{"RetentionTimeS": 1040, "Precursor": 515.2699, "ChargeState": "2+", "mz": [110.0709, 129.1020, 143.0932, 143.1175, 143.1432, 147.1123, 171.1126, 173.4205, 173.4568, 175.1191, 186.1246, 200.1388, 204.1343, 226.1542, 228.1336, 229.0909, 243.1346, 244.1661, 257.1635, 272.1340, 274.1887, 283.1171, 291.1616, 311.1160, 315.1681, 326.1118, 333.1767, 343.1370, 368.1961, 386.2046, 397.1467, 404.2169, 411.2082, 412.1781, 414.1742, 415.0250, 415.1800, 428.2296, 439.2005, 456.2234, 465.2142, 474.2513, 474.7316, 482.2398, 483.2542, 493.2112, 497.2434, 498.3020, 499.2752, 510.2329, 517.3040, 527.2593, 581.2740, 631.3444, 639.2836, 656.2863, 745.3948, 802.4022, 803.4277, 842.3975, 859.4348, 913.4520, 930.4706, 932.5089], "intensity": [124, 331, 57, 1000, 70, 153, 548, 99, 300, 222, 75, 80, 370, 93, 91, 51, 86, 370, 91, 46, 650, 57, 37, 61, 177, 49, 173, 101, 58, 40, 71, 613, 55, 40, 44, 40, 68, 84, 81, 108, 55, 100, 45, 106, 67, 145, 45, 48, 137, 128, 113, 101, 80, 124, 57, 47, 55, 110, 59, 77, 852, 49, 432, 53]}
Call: VAGGNNIAEGK (0.99)
PTMs: none; Elemental formula: C42H72N14O16; Calculated mass: 1028.5251 Da; Mass error: +0.2 ppm; Bonds covered: 10 of 10; Protein: Periplasmic binding protein (HMPREF0397_1258, D5RDH3); Observed mass: 1028.525 Da; Residues the ladder does not order: none
Fragment annotation: 129.1020: y1-18 | 143.1175: a2 | 147.1123: y1 | 171.1126: b2 | 186.1246: y2-18 | 200.1388: a3 | 204.1343: y2 | 228.1336: b3 | 315.1681: y3-18 | 333.1767: y3 | 343.1370: int. GGNN | 386.2046: y4-18 | 404.2169: y4 | 517.3040: y5 | 631.3444: y6 | 745.3948: y7 | 802.4022: y8 | 842.3975: y9-17 | 859.4348: y9 | 913.4520: y10-17 | 930.4706: y10

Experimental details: The biological source of the sample is Fusobacterium nucleatum subsp. nucleatum ATCC 23726. Experimental condition: strain: ATCC 23726. Proteolysis was carried out with trypsin. Spectra were acquired by HCD fragmentation; the instrument was Orbitrap Fusion.